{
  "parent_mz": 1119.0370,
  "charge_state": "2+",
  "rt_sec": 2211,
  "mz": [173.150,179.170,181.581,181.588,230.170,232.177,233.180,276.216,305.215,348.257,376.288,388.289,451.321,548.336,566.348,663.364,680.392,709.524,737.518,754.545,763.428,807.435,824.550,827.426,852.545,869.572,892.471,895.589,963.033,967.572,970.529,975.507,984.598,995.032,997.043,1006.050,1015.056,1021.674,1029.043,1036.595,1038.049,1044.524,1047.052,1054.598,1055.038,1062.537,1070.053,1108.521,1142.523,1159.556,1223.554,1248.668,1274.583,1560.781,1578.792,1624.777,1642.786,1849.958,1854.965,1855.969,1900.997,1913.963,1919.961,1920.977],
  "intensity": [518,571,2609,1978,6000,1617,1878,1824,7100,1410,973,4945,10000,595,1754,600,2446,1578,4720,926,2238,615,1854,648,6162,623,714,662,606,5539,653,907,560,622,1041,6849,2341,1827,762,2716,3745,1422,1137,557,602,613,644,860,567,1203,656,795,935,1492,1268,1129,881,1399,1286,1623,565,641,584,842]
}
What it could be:
- (tmtpro)-K(tmtpro)DDS(ph)M(ox)EM(ox)NDK(tmtpro) 0.99
Formula: C70[13C]21H153N16[15N]6O35PS2
Calculated monoisotopic mass: 2236.0574 Da
Precursor error: +0.9 ppm
Intensity explained: 42%
From protein: Chromatin remodeling protein (PF3D7_1104200, Q8IIW0)
Precursor neutral mass: 2236.059 Da
Annotation: tag ion at 305.215; y_1 at 451.321; y_2-H2O at 548.336; y_2 at 566.348; y_3-NH3 at 663.364; y_3 at 680.392; a_1 at 709.524; b_1 at 737.518; y_4-CH4SO at 763.428; a_2 at 824.550; y_4 at 827.426; b_2 at 852.545; y_5-CH4SO at 892.471; b_3 at 967.572; b_4-H3PO4 at 1036.595; parent-H3PO4++ at 1070.053

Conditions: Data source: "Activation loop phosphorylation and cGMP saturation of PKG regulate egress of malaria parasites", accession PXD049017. The analysed material came from Plasmodium falciparum 3D7. Sample details: strain: 3D7; material: schizonts; treatment: compound 2 for 2 h then washout for 15 min; extract: phosphopeptides (SMOAC TiO2 and Fe-NTA), high pH reversed-phase fraction; tmt mix: PKG-GFP control, pkg T695A and pkg T695E lines (rapamycin treated), 3 biological x 2 technical replicates; fraction: 4. Proteins were subjected to digestion with trypsin. The measurements used Orbitrap Eclipse as the mass spectrometer and HCD for fragmentation.